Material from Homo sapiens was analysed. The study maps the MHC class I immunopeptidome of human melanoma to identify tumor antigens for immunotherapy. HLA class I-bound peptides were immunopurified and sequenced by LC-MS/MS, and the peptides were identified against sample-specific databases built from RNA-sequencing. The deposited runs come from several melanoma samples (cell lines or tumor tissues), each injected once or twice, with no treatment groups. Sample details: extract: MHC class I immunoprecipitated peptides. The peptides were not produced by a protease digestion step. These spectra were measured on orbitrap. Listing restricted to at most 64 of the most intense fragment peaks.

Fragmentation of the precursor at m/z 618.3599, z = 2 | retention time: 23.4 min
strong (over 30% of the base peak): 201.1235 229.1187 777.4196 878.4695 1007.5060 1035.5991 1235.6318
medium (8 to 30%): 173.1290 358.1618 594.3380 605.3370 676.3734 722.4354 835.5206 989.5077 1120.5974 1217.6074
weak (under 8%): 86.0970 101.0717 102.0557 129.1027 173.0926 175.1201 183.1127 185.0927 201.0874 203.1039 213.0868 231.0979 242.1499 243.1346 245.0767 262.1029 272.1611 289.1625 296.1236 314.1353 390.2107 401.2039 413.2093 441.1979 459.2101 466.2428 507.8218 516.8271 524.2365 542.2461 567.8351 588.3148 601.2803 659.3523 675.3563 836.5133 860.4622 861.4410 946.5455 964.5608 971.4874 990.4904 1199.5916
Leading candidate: TVAEIKKQYR, probability 99%
Molecular formula: C55H94N16O16; Calculated monoisotopic mass: 1234.7034 Da; Precursor mass error: +1.5 ppm; Matched intensity: 32%; Bonds covered: 8 of 9; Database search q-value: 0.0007; From protein: Translocation protein SEC63 homolog (SEC63, Q9UGP8); Residues: 116-125; Protein's organism: Homo sapiens; Precursor neutral mass: 1234.705 Da
Explained peaks: y1 175.1201 | y3 466.2428 | y4 594.3380 | y5 722.4354 | y6 835.5206 | y7 964.5608 | y8 1035.5991 | y9^2 567.8351 | b2 201.1235 | b3 272.1611 | b4 401.2039 | y7-H2O 946.5455 | b2-H2O 183.1127 | a2 173.1290 | imm. L/I 86.0970 | imm. Q 101.0717 | imm. E 102.0557
Probably co-isolated: DLETTASKTNR (2+), giving b2 229.1187 | y2 289.1625 | b3 358.1618 | y3 390.2107 | b4 459.2101 | y5 605.3370 | y6 676.3734 | y7 777.4196 | y8 878.4695 | y10 1120.5974